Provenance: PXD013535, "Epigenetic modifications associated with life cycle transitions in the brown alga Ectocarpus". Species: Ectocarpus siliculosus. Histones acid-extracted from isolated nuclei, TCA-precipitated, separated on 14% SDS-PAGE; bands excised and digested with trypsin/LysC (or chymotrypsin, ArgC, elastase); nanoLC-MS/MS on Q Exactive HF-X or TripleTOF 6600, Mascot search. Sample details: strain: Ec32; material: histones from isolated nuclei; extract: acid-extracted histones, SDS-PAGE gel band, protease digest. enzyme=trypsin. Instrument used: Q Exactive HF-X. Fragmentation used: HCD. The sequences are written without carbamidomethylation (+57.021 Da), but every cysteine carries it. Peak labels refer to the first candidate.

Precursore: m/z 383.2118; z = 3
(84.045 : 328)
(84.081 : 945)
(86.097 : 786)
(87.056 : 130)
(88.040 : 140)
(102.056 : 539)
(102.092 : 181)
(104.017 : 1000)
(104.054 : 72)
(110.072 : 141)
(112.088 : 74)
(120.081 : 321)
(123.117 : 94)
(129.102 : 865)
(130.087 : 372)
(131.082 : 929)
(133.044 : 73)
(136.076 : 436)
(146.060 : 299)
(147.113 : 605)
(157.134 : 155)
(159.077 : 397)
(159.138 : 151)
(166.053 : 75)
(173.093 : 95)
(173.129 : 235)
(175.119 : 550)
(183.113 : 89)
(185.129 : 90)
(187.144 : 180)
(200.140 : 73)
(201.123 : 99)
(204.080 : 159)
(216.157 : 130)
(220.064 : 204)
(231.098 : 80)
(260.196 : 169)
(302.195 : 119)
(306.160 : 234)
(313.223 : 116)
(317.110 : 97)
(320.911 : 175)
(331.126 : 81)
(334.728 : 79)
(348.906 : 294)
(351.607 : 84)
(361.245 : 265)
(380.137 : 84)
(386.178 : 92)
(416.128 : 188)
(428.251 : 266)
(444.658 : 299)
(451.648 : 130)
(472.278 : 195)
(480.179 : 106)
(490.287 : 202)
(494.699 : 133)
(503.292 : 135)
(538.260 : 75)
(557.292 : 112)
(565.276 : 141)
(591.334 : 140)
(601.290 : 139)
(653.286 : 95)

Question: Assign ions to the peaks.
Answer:
mz,ion
147.113,y1
260.196,y2
361.245,y3
490.287,y4
591.334,y5
200.140,b2
313.223,b3
428.251,b4
557.292,b5
129.102,y1-H2O
130.087,y1-NH3
472.278,y4-H2O
183.113,b2-NH3
84.045,imm(E-H2O)
84.081,imm(K-NH3)
86.097,imm(L/I)
88.040,imm(D)
102.056,imm(E)

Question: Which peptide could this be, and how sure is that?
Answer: KALDETETIK
Match probability: 0.99

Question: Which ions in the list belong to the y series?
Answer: y1, y2, y3, y4 and y5.

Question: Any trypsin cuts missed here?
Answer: 1, C-terminal to K1.

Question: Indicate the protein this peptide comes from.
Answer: Uncharacterized protein (Esi_0083_0067, D7G7I4), residues 61 to 70.